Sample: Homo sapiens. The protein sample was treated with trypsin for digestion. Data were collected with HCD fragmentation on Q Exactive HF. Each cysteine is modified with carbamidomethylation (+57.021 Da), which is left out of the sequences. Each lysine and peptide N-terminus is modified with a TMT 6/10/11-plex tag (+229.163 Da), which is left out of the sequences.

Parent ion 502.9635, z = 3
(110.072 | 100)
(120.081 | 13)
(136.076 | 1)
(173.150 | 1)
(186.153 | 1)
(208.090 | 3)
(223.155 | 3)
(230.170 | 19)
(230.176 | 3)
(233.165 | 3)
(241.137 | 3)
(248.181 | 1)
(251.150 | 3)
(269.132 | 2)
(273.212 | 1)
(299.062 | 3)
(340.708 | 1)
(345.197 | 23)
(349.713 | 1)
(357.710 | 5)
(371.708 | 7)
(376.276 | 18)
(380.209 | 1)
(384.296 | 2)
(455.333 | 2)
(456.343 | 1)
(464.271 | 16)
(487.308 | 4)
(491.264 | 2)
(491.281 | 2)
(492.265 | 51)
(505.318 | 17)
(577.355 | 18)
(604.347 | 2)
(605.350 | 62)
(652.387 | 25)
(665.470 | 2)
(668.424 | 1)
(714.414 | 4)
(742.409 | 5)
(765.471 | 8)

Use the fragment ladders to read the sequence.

The neutral mass calculated from the precursor m/z 502.9635 and charge 3+ is 1505.869 Da.

y ladder, read from the C-terminal end, beginning with water plus a proton (19.018):
y1 376.276: +357.258 = K(+229.16)
y2 505.318: +129.042 = E
y3 652.387: +147.069 = F
y4 765.471: +113.084 = L/I
Going from the last y ion to the whole peptide (MH+): 741.40 = a stretch of undetermined residues

b series read N-terminus first; origin at a proton (1.007):
b1 345.197: +344.190 = D with the terminal +229.16
b2 492.265: +147.068 = F
b3 605.350: +113.085 = L/I
b4 742.409: +137.059 = H

Calculated mass 1505.865 Da; matched peptide DFLHLFEK. The mass differences alone cannot distinguish L from I.

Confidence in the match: 99%
Peak identities:
  110.07 H immonium
  120.08 F immonium
  223.16 internal-LH-CO
  230.17 tag ion
  251.15 internal-LH
  345.20 b1
  371.71 b4^2
  376.28 y1
  464.27 a2
  487.31 y2-H2O
  492.27 b2
  505.32 y2
  577.36 a3
  605.35 b3
  652.39 y3
  714.41 a4
  742.41 b4
  765.47 y4